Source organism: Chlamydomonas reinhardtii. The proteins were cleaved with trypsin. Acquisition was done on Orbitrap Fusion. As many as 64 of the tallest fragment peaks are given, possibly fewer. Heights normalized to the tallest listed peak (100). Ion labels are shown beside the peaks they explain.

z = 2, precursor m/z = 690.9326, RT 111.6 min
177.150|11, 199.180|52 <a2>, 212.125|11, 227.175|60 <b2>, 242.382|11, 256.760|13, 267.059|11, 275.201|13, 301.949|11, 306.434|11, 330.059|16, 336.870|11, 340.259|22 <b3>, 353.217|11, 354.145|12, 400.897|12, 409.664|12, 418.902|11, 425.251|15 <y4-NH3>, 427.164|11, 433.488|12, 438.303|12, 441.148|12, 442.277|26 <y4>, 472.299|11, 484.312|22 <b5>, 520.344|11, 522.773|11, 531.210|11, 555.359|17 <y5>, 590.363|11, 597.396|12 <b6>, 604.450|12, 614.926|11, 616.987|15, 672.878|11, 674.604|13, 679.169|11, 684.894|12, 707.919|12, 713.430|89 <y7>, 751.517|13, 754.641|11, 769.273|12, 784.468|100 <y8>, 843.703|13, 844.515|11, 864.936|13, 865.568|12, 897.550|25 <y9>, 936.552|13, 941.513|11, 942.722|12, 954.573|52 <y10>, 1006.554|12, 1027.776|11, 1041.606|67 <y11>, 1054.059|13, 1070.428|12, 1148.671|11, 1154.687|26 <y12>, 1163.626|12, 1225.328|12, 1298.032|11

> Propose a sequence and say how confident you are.
1. LLLSGIAGTLPLGR, 99%

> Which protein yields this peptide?
Importin N-terminal domain-containing protein (CHLRE_02g097250v5, A0A2K3E212), residues 1003 to 1016.

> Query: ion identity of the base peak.
At m/z 784.468: y8, corresponding to the last 8 residues (AGTLPLGR), charge 1+.